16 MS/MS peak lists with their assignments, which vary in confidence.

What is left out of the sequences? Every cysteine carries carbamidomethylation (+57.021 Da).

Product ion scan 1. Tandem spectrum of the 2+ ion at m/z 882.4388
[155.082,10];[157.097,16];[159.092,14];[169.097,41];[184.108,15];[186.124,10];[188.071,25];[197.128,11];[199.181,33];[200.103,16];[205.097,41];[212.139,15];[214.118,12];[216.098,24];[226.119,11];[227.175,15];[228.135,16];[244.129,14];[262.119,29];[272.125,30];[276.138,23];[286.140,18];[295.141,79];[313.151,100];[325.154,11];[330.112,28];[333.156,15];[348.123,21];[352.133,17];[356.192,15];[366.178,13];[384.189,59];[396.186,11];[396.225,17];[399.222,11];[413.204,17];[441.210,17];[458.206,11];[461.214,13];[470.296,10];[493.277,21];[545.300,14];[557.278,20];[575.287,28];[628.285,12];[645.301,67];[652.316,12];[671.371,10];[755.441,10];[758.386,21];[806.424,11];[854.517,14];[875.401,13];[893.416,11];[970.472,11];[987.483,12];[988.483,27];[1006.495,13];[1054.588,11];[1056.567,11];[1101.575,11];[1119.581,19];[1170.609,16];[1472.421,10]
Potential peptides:
- EAM[Oxidation]KVSETIIPSQAGW isolated at M+1 | 99%
Share of listed intensity explained: 46%
Protein: Protein unc-87 (unc-87, P37806)
Stretches of unproven order: E1-M3, K4-V5, S6-I9, P11-S12
Fragment assignments:
* 159.092 = Imm-W
* 205.097 = y1
* 262.119 = y2
* 295.141 = internal-PSQ-H2O
* 313.151 = internal-PSQ
* 330.112 = b3-H2O
* 333.156 = y3
* 348.123 = b3
* 384.189 = internal-PSQA
* 441.210 = internal-PSQAG
* 458.206 = b4-H2O
* 461.214 = y4
* 557.278 = b5-H2O
* 575.287 = b5
* 645.301 = y6
* 758.386 = y7
* 987.483 = b9-H2O
* 988.483 = b9-H2O M+1

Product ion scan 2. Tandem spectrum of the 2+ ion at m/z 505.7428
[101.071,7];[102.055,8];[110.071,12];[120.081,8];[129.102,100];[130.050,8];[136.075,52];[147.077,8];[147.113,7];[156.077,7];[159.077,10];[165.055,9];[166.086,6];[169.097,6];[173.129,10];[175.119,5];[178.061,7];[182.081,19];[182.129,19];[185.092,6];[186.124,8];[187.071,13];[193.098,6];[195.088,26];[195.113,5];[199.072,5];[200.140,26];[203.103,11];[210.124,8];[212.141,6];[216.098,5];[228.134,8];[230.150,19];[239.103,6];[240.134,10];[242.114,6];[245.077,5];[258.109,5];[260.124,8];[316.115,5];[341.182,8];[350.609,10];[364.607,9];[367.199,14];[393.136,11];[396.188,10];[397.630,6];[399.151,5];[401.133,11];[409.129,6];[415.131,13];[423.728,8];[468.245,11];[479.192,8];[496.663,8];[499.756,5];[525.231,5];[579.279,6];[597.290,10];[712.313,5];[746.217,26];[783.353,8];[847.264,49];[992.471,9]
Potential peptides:
- QVADETKGY | 99%
Precursor mass error: -0.6 ppm
Share of listed intensity explained: 27%
Protein: glutamine synthetase (gln-5, Q9XVU2)
Specificity: one end was not made by the enzyme
Stretches of unproven order: Q1-V2
Fragment assignments:
* 101.071 = a1
* 102.055 = Imm-E
* 136.075 = Imm-Y
* 182.081 = y1
* 200.140 = a2
* 210.124 = b2-H2O
* 228.134 = b2
* 239.103 = y2
* 316.115 = internal-ADE
* 367.199 = y3
* 396.188 = b4-H2O
* 468.245 = y4
* 525.231 = b5-H2O
* 579.279 = y5-H2O
* 597.290 = y5
* 712.313 = y6
* 783.353 = y7

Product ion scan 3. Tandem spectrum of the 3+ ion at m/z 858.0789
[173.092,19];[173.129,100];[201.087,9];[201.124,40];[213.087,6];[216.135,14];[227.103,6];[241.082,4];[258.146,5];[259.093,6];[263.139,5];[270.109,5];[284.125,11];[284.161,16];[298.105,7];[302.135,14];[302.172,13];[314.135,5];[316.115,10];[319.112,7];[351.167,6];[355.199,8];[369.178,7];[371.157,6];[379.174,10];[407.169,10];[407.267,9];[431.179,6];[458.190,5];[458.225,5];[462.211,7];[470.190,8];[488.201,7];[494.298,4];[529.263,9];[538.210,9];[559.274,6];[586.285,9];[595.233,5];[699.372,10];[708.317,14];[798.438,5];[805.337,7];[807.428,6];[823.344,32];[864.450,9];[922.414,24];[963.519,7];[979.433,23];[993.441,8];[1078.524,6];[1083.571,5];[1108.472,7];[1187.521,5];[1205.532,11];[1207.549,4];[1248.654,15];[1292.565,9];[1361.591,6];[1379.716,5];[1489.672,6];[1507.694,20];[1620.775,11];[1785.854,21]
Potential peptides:
- TVTAEEGVPDGHMGLDVGPESSKIF | 90%
Precursor mass error: -0.5 ppm
Share of listed intensity explained: 49%
Protein: Probable phosphoglycerate kinase (pgk-1, P91427)
Specificity: one end was not made by the enzyme
Stretches of unproven order: T1-V2, A4-V8, P9-M13, G14-D16, P19-S21, K23-F25
Fragment assignments:
* 173.129 = a2
* 201.124 = b2
* 270.109 = internal-PDG
* 284.125 = internal-GPE
* 284.161 = b3-H2O
* 298.105 = internal-EEG-H2O
* 302.135 = internal-TAE
* 302.172 = b3
* 314.135 = internal-PES
* 316.115 = internal-EEG
* 355.199 = b4-H2O
* 369.178 = internal-GVPD
* 371.157 = internal-GPES
* 407.169 = internal-PDGH
* 407.267 = y3
* 431.179 = internal-TAEE
* 494.298 = y4
* 529.263 = internal-PESSK
* 538.210 = internal-PDGHM
* 595.233 = internal-PDGHMG
* 807.428 = y7
* 864.450 = y8
* 963.519 = y9
* 1248.654 = y12
* 1785.854 = y17

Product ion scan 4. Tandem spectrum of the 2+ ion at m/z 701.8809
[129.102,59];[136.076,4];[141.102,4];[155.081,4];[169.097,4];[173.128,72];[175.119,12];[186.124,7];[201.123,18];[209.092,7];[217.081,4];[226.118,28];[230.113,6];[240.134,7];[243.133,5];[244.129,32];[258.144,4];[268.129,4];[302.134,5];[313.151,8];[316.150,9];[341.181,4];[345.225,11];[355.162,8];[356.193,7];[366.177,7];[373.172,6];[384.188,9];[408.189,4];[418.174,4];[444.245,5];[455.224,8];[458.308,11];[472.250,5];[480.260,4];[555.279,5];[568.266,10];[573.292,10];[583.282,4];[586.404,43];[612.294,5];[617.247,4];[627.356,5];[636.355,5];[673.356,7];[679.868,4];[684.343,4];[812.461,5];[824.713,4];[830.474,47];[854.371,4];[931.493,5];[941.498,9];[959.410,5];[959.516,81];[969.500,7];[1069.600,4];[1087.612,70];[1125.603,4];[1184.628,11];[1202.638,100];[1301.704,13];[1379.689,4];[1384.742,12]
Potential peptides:
- TVDKEEDKLGIR | 99%
Precursor mass error: +0.6 ppm
Share of listed intensity explained: 67%
Protein: Short/branched chain specific acyl-CoA dehydrogenase, mitochondrial (acdh-1, H2KZG6)
Specificity: one end was not made by the enzyme
Stretches of unproven order: E6-D7, G10-I11
Fragment assignments:
* 173.128 = a2
* 175.119 = y1
* 201.123 = b2
* 240.134 = internal-KE-H2O
* 244.129 = internal-DK
* 258.144 = internal-KE
* 316.150 = b3
* 345.225 = y3
* 355.162 = internal-DKE-H2O
* 373.172 = internal-DKE
* 444.245 = b4
* 458.308 = y4
* 480.260 = y8²⁺
* 555.279 = b5-H2O
* 573.292 = b5
* 586.404 = y5
* 812.461 = y7-H2O
* 830.474 = y7
* 941.498 = y8-H2O
* 959.516 = y8
* 1069.600 = y9-H2O
* 1087.612 = y9
* 1184.628 = y10-H2O
* 1202.638 = y10
* 1301.704 = y11

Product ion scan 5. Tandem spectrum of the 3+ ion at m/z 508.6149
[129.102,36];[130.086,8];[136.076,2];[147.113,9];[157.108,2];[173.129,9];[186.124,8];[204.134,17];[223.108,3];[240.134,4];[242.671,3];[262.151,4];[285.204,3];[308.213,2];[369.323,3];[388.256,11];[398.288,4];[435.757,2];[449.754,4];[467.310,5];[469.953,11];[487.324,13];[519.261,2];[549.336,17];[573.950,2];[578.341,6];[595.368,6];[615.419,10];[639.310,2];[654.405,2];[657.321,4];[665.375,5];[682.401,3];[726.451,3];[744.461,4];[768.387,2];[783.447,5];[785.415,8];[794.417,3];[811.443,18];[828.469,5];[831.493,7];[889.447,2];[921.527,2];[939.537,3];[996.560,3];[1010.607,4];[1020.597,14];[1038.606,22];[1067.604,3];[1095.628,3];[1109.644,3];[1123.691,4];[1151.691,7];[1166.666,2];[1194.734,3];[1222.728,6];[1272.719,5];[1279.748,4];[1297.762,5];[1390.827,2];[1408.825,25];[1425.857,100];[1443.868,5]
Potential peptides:
- RKIS[Phospho]QSEKVIAGK | 98%
Precursor mass error: -0.2 ppm
Share of listed intensity explained: 42%
Protein: Large ribosomal subunit protein eL19 (rpl-19, O02639)
Stretches of unproven order: R1-K2, S4-Q5, I10-A11
Fragment assignments:
* 129.102 = y1-H2O
* 130.086 = y1-NH3
* 147.113 = y1
* 186.124 = y2-H2O
* 204.134 = y2
* 285.204 = b2
* 308.213 = y6²⁺
* 388.256 = y4
* 398.288 = b3
* 467.310 = b4-H3PO4
* 487.324 = y5
* 519.261 = b8²⁺
* 595.368 = b5-H3PO4
* 615.419 = y6
* 682.401 = b6-H3PO4
* 726.451 = y7-H2O
* 744.461 = y7
* 811.443 = b7-H3PO4
* 831.493 = y8
* 939.537 = b8-H3PO4
* 1038.606 = b9-H3PO4
* 1151.691 = b10-H3PO4
* 1222.728 = b11-H3PO4
* 1279.748 = b12-H3PO4

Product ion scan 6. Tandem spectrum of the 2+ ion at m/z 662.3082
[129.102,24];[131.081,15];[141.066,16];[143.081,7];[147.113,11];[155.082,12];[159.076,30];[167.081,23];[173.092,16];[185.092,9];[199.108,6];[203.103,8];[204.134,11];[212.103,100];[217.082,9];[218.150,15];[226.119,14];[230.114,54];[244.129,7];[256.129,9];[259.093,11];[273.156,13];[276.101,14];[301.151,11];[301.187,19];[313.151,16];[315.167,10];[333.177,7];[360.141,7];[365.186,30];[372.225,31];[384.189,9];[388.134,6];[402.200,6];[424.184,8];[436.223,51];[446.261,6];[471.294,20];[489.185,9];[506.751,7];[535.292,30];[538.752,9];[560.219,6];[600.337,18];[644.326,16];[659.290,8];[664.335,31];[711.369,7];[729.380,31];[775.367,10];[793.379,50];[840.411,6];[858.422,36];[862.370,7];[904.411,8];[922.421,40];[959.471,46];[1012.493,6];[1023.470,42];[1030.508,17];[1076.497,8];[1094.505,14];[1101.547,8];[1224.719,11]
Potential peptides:
- ASAATEEEVAM[Oxidation]AK | 99%
Precursor mass error: -0.4 ppm
Share of listed intensity explained: 82%
Protein: Cytochrome b-c1 complex subunit 1, mitochondrial (ucr-1, P98080)
Specificity: one end was not made by the enzyme
Stretches of unproven order: A1-S2
Fragment assignments:
* 129.102 = y1-H2O
* 131.081 = a2
* 141.066 = b2-H2O
* 143.081 = internal-AA
* 147.113 = y1
* 155.082 = internal-AT-H2O
* 159.076 = b2
* 173.092 = internal-AT
* 212.103 = b3-H2O
* 218.150 = y2
* 226.119 = internal-AAT-H2O
* 230.114 = b3
* 244.129 = internal-AAT
* 259.093 = internal-EE
* 273.156 = a4
* 301.151 = b4
* 301.187 = y3-CH4SO
* 360.141 = internal-TEE
* 365.186 = y3
* 372.225 = y4-CH4SO
* 384.189 = b5-H2O
* 388.134 = internal-EEE
* 402.200 = b5
* 436.223 = y4
* 471.294 = y5-CH4SO
* 489.185 = internal-TEEE
* 535.292 = y5
* 538.752 = y10-H2O²⁺
* 600.337 = y6-CH4SO
* 664.335 = y6
* 729.380 = y7-CH4SO
* 775.367 = y7-H2O
* 793.379 = y7
* 858.422 = y8-CH4SO
* 904.411 = y8-H2O
* 922.421 = y8
* 959.471 = y9-CH4SO
* 1023.470 = y9
* 1030.508 = y10-CH4SO
* 1076.497 = y10-H2O
* 1094.505 = y10
* 1101.547 = y11-CH4SO

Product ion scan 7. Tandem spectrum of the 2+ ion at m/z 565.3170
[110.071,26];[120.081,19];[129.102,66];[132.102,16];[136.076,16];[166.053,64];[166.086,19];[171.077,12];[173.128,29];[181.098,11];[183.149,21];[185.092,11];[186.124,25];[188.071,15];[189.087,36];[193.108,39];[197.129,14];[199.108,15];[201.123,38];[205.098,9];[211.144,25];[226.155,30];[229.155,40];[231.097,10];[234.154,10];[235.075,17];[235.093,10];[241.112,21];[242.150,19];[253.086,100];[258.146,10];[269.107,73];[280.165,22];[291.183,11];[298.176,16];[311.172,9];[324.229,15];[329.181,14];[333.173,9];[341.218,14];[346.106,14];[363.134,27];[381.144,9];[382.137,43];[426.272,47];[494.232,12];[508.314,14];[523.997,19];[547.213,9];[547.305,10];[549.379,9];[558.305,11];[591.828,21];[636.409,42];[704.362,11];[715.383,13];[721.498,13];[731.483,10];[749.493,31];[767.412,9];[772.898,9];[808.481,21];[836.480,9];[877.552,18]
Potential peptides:
- KPTVPIIQSM[Oxidation] | 99%
Precursor mass error: -1.6 ppm
Share of listed intensity explained: 40%
Protein: polyribonucleotide nucleotidyltransferase (pnpt-1, Q965N3)
Specificity: one end was not made by the enzyme
Stretches of unproven order: K1-P2, T3-V4, P5-I6
Fragment assignments:
* 166.053 = y1
* 189.087 = y2-CH4SO
* 226.155 = b2
* 235.075 = y2-H2O
* 253.086 = y2
* 280.165 = internal-PTV-H2O
* 298.176 = internal-PTV
* 311.172 = internal-IQS-H2O
* 324.229 = internal-PII
* 329.181 = internal-IQS
* 363.134 = y3-H2O
* 381.144 = y3
* 426.272 = b4
* 494.232 = y4
* 508.314 = internal-PTVPI
* 636.409 = b6
* 704.362 = y6
* 721.498 = a7
* 731.483 = b7-H2O
* 749.493 = b7
* 877.552 = b8

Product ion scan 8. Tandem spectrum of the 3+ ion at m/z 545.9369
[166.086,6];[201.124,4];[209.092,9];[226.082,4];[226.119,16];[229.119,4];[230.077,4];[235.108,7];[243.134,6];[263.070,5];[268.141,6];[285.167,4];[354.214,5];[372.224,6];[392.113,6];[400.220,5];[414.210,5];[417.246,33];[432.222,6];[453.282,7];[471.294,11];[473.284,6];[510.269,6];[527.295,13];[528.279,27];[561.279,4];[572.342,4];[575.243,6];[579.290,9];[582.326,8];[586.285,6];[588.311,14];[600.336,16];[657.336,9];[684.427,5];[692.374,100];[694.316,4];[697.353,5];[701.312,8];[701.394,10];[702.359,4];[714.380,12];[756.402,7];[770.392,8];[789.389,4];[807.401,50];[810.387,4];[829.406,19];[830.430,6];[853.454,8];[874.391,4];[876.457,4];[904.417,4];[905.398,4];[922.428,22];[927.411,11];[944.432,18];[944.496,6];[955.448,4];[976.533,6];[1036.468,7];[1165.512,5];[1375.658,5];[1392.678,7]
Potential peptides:
- DKKVENDDFQREL | 99%
Precursor mass error: -0.7 ppm
Share of listed intensity explained: 70%
Protein: Probable rRNA-processing protein EBP2 homolog (C18A3.3, Q09958)
Specificity: one end was not made by the enzyme
Stretches of unproven order: D1-K2, F9-Q10, E12-L13
Fragment assignments:
* 201.124 = internal-VE-CO
* 226.119 = b2-H2O
* 229.119 = internal-VE
* 230.077 = internal-ND
* 243.134 = y2-H2O
* 285.167 = internal-QR
* 354.214 = b3-H2O
* 372.224 = b3
* 400.220 = y3-NH3
* 414.210 = internal-QRE
* 417.246 = y3
* 453.282 = b4-H2O
* 471.294 = b4
* 527.295 = y4-H2O
* 528.279 = y4-NH3
* 561.279 = internal-FQRE
* 572.342 = a5
* 582.326 = b5-H2O
* 600.336 = b5
* 692.374 = y5
* 697.353 = b6-NH3
* 714.380 = b6
* 789.389 = y6-H2O
* 807.401 = y6
* 829.406 = b7
* 904.417 = y7-H2O
* 905.398 = y7-NH3
* 922.428 = y7
* 927.411 = b8-NH3
* 944.432 = b8
* 1036.468 = y8
* 1165.512 = y9
* 1375.658 = b11
* 1392.678 = y11

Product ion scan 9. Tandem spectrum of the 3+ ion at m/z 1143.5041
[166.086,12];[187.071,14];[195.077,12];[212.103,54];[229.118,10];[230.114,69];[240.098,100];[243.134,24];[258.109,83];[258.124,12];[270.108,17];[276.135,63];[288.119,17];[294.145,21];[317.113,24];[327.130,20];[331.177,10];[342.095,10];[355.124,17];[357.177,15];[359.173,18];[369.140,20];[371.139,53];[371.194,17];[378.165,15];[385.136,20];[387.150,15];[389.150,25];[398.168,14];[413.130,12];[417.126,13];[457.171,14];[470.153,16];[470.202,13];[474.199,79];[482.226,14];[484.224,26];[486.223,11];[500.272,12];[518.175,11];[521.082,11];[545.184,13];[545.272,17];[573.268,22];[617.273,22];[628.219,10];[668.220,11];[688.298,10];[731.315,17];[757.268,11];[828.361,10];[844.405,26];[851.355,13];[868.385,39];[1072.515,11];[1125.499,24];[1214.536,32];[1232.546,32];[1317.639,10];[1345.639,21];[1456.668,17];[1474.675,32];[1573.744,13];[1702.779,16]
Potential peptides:
- EQMLENTEKELEVEQELEQDDADTGETQF isolated at M+1 | 90%
Share of listed intensity explained: 57%
Protein: Protein MAK16 homolog (C16A3.6, Q18035)
Stretches of unproven order: E1-Q2, L4-E10, Q15-T27
Fragment assignments:
* 166.086 = y1
* 187.071 = internal-DA
* 229.118 = internal-EV
* 230.114 = a2
* 240.098 = b2-H2O
* 243.134 = internal-LE
* 258.109 = b2
* 270.108 = internal-ADT-H2O
* 276.135 = y2-H2O
* 288.119 = internal-ADT
* 294.145 = y2
* 357.177 = internal-LEN
* 369.140 = internal-EQE-H2O
* 371.139 = b3-H2O
* 371.194 = internal-QEL
* 378.165 = y3-NH3
* 387.150 = internal-EQE
* 389.150 = b3
* 417.126 = internal-DDAD
* 484.224 = b4-H2O
* 486.223 = internal-EVEQ
* 500.272 = internal-EKEL
* 828.361 = b7-H2O
* 1214.536 = b10-H2O
* 1232.546 = b10
* 1317.639 = a11
* 1345.639 = b11
* 1456.668 = b12-H2O
* 1474.675 = b12
* 1573.744 = b13
* 1702.779 = b14

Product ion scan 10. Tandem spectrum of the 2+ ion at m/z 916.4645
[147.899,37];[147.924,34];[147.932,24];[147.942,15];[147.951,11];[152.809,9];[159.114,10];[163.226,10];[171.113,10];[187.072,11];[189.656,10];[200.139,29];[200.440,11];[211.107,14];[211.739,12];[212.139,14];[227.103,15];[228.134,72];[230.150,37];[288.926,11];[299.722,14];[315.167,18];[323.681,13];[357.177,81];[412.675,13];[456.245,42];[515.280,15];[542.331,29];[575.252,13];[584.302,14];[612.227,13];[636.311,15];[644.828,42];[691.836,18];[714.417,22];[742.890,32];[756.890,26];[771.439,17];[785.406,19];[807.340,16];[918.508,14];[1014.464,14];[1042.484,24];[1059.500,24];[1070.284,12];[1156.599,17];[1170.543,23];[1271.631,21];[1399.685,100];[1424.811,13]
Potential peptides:
- TKGVEKAGPNSSDQIVAM | 90%
Precursor mass error: -0.1 ppm
Share of listed intensity explained: 38%
Protein: Mitochondrial import receptor subunit tomm-70 (tomm-70, Q02335)
Specificity: one end was not made by the enzyme
Stretches of unproven order: T1-K2, G3-E5, K6-A7, P9-S12, V16-M18
Fragment assignments:
* 212.139 = b2-H2O
* 230.150 = b2
* 357.177 = internal-DQI
* 456.245 = internal-DQIV
* 515.280 = b5
* 636.311 = b13²⁺
* 691.836 = b14-NH3²⁺
* 714.417 = b7
* 756.890 = b15²⁺
* 771.439 = b8
* 1156.599 = b12
* 1271.631 = b13
* 1399.685 = b14

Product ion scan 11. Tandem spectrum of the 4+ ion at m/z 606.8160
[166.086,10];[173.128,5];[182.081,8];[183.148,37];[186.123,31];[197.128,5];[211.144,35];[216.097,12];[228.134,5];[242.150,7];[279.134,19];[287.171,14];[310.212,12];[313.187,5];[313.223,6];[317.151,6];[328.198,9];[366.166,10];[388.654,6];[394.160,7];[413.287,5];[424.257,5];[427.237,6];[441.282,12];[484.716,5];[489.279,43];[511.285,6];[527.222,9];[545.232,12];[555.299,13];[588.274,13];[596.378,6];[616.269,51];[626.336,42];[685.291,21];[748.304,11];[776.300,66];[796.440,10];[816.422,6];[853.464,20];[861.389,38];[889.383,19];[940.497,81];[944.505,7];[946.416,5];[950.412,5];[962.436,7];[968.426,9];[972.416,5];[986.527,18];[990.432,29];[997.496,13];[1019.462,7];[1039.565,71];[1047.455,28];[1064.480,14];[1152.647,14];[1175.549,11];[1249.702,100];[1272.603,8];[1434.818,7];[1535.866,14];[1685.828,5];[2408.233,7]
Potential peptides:
- DRDASACITGKPIVSGGIHGRVSA | 99%
Precursor mass error: +0.4 ppm
Share of listed intensity explained: 77%
Protein: Glutamate dehydrogenase (gdh-1, Q23621)
Specificity: one end was not made by the enzyme
Stretches of unproven order: D1-S5, G20-A24
Fragment assignments:
* 183.148 = internal-PI-CO
* 186.123 = internal-GK
* 211.144 = internal-PI
* 228.134 = internal-GGI
* 287.171 = internal-TGK
* 310.212 = internal-PIV
* 388.654 = b7²⁺
* 427.237 = y9²⁺
* 489.279 = y5
* 511.285 = y11-H2O²⁺
* 527.222 = b5-H2O
* 545.232 = b5
* 588.274 = b11²⁺
* 616.269 = b6
* 626.336 = y6
* 748.304 = a7
* 776.300 = b7
* 796.440 = y8
* 853.464 = y9
* 861.389 = a8
* 889.383 = b8
* 940.497 = y10
* 962.436 = a9
* 972.416 = b9-H2O
* 990.432 = b9
* 1019.462 = a10
* 1039.565 = y11
* 1047.455 = b10
* 1152.647 = y12
* 1175.549 = b11
* 1249.702 = y13
* 1272.603 = b12
* 1434.818 = y15
* 1535.866 = y16
* 1685.828 = b17

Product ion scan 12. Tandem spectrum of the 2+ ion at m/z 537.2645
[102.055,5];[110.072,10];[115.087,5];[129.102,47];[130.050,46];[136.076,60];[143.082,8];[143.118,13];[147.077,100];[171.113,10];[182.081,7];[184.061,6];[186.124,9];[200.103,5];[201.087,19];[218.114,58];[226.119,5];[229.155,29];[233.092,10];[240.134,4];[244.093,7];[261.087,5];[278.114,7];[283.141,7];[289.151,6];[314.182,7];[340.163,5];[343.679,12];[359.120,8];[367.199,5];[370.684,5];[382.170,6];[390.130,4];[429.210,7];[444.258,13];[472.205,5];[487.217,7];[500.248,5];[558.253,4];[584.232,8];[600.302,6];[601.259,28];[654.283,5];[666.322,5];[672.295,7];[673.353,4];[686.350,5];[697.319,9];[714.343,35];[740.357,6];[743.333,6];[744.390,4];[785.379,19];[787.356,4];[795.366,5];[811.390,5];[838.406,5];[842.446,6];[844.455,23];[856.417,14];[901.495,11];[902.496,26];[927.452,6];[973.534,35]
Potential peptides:
- GGKDENIAAAQ | 99%
Precursor mass error: -0.4 ppm
Share of listed intensity explained: 49%
Protein: Fructose-bisphosphate aldolase 2 (aldo-2, P46563)
Specificity: one end was not made by the enzyme
Stretches of unproven order: G1-E5
Fragment assignments:
* 102.055 = Imm-E
* 115.087 = internal-AA-CO
* 130.050 = y1-NH3
* 143.082 = internal-AA
* 147.077 = y1
* 186.124 = internal-GK
* 200.103 = y2-H2O
* 201.087 = y2-NH3
* 218.114 = y2
* 226.119 = b3-NH3
* 244.093 = internal-EN
* 289.151 = y3
* 340.163 = b4-H2O
* 359.120 = internal-DEN
* 472.205 = internal-DENI
* 487.217 = b5
* 584.232 = b6-NH3
* 601.259 = b6
* 686.350 = a7
* 697.319 = b7-NH3
* 714.343 = b7
* 785.379 = b8
* 838.406 = b9-H2O
* 856.417 = b9
* 927.452 = b10

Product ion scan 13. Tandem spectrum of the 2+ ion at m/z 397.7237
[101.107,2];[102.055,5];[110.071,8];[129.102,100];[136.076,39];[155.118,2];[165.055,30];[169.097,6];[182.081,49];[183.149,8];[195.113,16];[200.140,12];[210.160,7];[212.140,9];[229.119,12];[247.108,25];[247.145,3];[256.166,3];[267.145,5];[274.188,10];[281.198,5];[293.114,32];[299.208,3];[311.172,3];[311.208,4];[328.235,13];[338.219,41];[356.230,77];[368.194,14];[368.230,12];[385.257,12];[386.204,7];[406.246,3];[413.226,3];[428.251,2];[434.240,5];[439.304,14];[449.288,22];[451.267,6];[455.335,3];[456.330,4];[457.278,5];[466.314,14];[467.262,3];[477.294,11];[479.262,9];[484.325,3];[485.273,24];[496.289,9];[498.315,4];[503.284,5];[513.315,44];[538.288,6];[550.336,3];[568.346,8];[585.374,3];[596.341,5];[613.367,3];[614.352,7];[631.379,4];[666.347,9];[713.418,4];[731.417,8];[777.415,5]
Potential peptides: unassigned

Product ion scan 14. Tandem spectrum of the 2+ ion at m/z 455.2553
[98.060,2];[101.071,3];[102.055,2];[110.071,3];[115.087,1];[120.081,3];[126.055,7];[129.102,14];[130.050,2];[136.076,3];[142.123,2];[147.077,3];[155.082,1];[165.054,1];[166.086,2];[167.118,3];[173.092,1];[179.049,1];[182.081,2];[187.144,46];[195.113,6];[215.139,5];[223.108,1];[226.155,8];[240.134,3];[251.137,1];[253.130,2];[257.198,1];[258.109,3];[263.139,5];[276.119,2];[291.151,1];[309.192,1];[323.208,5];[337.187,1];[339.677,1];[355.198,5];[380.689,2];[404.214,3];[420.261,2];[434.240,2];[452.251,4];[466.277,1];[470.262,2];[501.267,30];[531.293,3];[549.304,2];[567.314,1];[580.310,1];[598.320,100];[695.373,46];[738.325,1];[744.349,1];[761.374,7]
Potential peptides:
- TIPPPKEQ | 99%
Precursor mass error: -0.8 ppm
Share of listed intensity explained: 78%
Specificity: one end was not made by the enzyme
Stretches of unproven order: T1-I2
Fragment assignments:
* 101.071 = Imm-Q
* 102.055 = Imm-E
* 130.050 = y1-NH3
* 147.077 = y1
* 167.118 = internal-PP-CO
* 187.144 = a2
* 195.113 = internal-PP
* 215.139 = b2
* 226.155 = internal-PK
* 251.137 = y4²⁺
* 258.109 = y2-H2O
* 276.119 = y2
* 291.151 = y5-NH3²⁺
* 323.208 = internal-PPK
* 337.187 = internal-PKE-H2O
* 339.677 = y6-NH3²⁺
* 355.198 = internal-PKE
* 404.214 = y3
* 420.261 = internal-PPPK
* 452.251 = internal-PPKE
* 501.267 = y4
* 549.304 = internal-PPPKE
* 580.310 = y5-H2O
* 598.320 = y5
* 695.373 = y6

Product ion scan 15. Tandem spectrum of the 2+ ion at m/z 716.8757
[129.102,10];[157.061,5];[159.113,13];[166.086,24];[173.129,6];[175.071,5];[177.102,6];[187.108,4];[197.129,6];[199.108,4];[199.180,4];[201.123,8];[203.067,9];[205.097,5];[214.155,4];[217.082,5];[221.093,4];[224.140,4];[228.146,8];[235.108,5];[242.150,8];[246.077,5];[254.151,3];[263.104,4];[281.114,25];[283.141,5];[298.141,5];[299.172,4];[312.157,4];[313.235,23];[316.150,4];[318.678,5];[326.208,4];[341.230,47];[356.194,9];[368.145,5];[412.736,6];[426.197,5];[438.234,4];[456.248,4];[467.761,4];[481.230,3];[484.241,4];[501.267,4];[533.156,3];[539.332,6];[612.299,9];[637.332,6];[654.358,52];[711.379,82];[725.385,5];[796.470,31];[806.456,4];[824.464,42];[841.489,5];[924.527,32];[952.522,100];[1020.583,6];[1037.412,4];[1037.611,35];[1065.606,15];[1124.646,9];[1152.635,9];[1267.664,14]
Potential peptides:
- RAIPTDGLQLSDF | 99%
Precursor mass error: +0.7 ppm
Share of listed intensity explained: 84%
Protein: CDK5RAP1-like protein (F25B5.5, Q09316)
Specificity: one end was not made by the enzyme
Stretches of unproven order: R1-A2, P4-T5
Fragment assignments:
* 166.086 = y1
* 173.129 = internal-LS-CO
* 175.071 = internal-SD-CO
* 199.108 = internal-PT
* 201.123 = internal-LS
* 203.067 = internal-SD
* 214.155 = internal-LQ-CO
* 217.082 = internal-TD
* 228.146 = b2
* 242.150 = internal-LQ
* 263.104 = y2-H2O
* 281.114 = y2
* 298.141 = internal-LSD-H2O
* 299.172 = internal-GLQ
* 313.235 = a3
* 316.150 = internal-LSD
* 318.678 = b6-H2O²⁺
* 341.230 = b3
* 356.194 = b7²⁺
* 368.145 = y3
* 412.736 = b8²⁺
* 467.761 = b9-H2O²⁺
* 481.230 = y4
* 484.241 = internal-PTDGL
* 539.332 = b5
* 612.299 = internal-PTDGLQ
* 637.332 = b6-NH3
* 654.358 = b6
* 711.379 = b7
* 796.470 = a8
* 806.456 = b8-H2O
* 824.464 = b8
* 924.527 = a9
* 952.522 = b9
* 1037.611 = a10
* 1065.606 = b10
* 1124.646 = a11
* 1152.635 = b11
* 1267.664 = b12

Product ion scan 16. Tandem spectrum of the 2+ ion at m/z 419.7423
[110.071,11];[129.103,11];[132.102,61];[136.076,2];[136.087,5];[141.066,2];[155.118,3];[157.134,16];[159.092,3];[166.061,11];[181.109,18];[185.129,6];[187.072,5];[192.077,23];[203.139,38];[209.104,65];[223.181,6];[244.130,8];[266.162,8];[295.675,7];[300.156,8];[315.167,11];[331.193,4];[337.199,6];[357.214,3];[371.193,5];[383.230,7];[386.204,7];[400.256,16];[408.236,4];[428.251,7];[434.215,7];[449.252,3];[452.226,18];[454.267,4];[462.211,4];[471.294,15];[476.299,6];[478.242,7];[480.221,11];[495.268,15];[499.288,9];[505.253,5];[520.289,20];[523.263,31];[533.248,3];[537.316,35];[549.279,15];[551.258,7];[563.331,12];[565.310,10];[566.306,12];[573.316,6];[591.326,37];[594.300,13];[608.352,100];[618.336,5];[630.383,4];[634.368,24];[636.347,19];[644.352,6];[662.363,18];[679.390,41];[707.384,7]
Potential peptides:
- AHKDALAL | 99%
Precursor mass error: -1.0 ppm
Share of listed intensity explained: 53%
Protein: Cytochrome b-c1 complex subunit 1, mitochondrial (ucr-1, P98080)
Stretches of unproven order: A1-H2
Fragment assignments:
* 110.071 = Imm-H
* 132.102 = y1
* 181.109 = a2
* 185.129 = y2-H2O
* 203.139 = y2
* 209.104 = b2
* 300.156 = internal-DAL
* 315.167 = internal-KDA
* 337.199 = b3
* 371.193 = internal-DALA
* 428.251 = internal-KDAL
* 434.215 = b4-H2O
* 452.226 = b4
* 495.268 = a5
* 505.253 = b5-H2O
* 523.263 = b5
* 608.352 = a6
* 618.336 = b6-H2O
* 630.383 = y6
* 636.347 = b6
* 679.390 = a7
* 707.384 = b7

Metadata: Species of origin: Caenorhabditis elegans. Proteolysis: chymotrypsin.